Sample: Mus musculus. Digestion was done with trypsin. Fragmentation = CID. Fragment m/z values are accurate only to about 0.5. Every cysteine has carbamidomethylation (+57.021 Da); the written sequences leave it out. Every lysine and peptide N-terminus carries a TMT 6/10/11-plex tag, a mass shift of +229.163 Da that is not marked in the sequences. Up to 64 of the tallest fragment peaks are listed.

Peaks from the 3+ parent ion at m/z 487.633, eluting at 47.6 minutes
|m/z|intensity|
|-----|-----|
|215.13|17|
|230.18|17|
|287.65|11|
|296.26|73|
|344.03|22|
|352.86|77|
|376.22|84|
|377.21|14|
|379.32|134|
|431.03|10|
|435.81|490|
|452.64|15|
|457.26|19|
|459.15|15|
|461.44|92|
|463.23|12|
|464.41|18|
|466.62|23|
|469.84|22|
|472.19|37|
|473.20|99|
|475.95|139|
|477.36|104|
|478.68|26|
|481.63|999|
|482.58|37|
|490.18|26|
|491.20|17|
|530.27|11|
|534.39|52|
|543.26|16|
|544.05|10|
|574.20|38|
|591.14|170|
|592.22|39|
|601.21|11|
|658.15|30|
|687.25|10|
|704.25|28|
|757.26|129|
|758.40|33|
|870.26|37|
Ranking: {"NSVAGVLTNK": "high"}
PTMs: only the fixed ones | Theoretical neutral mass: 1459.8764 Da | Share of listed intensity explained: 80% | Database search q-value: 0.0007 | Protein match: Zinc finger C2HC domain-containing protein 1A (Zc2hc1a, Q8BJH1) | Organism: Mus musculus | Observed mass: 1459.877 Da
Labelled peaks: 376.22 is y1 | 490.18 is y2 | 591.14 is y3 | 296.26 is y3^2 | 704.25 is y4 | 466.62 is y7^2 | 344.03 is b1 | 658.15 is b5 | 757.26 is b6 | 379.32 is b6^2 | 870.26 is b7 | 435.81 is b7^2 | 472.19 is y2-18 | 473.20 is y2-17 | 574.20 is y3-17 | 477.36 is b8-18^2 | 481.63 is prec-18^3 | 377.21 is y1+i | 592.22 is y3+i | 758.40 is b6+i